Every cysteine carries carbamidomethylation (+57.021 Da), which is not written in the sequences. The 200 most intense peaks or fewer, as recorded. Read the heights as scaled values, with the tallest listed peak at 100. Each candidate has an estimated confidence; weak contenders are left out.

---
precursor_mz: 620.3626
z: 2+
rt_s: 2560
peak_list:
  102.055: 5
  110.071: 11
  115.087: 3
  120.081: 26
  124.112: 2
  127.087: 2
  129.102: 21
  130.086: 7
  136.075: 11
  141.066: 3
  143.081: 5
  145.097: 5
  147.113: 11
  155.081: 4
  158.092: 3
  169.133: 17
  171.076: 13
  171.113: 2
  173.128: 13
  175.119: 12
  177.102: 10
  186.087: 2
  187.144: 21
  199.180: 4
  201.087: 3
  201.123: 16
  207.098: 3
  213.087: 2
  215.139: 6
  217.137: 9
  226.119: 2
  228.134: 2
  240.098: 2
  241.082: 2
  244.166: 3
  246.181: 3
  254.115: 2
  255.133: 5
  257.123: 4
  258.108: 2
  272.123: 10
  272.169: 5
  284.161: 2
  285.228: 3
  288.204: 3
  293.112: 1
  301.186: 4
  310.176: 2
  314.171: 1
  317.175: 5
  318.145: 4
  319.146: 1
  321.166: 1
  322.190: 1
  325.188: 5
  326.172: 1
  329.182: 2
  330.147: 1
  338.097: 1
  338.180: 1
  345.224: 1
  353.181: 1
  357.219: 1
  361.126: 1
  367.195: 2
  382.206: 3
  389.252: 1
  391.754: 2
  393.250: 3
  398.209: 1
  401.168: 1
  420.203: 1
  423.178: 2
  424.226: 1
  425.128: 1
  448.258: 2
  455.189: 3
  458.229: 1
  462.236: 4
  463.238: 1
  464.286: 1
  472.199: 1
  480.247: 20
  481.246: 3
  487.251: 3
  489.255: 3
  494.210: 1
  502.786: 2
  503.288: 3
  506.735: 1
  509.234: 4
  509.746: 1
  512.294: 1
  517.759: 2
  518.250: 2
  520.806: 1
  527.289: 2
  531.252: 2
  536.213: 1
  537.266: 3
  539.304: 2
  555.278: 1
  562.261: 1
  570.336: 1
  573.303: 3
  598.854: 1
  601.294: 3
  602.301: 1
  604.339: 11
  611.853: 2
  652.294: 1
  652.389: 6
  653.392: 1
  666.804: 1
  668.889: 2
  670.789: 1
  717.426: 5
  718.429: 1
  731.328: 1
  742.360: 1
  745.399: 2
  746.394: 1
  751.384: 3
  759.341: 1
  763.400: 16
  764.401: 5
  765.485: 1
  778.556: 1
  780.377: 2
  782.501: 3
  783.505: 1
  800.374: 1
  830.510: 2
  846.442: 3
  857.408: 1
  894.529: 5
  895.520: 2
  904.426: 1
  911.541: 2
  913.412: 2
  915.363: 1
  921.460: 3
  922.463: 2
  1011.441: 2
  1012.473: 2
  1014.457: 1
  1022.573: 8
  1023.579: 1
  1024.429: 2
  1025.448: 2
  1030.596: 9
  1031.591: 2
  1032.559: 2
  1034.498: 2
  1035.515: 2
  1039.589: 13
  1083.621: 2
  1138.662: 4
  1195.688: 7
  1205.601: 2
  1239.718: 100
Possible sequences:
  TVQEILQRPR [0.99]
Mods: none
Molecular formula: C53H94N18O16
Mass error: +0.9 ppm
Cleavages seen: 6 of 9
Taxon: Mus musculus
Labelled peaks: {"1239.718": "parent", "201.123": "b2", "173.128": "a2", "1039.589": "y8", "175.119": "y1", "1022.573": "y8-NH3", "652.389": "y5-NH3", "894.529": "y7-NH3", "272.169": "y2", "102.055": "immonium E", "1138.662": "y9", "301.186": "a3", "158.092": "y1-NH3", "782.501": "y6", "539.304": "y4-NH3", "911.541": "y7", "611.853": "parent-NH3 2+", "329.182": "b3", "391.754": "y6 2+", "765.485": "y6-NH3", "1023.579": "y8-NH3 M+1", "458.229": "b4", "783.505": "y6 M+1", "653.392": "y5-NH3 M+1"}

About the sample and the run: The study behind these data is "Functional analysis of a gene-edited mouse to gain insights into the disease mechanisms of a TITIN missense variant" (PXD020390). The sample was obtained from Mus musculus. Protein cleavage by trypsin. The instrument was Q Exactive.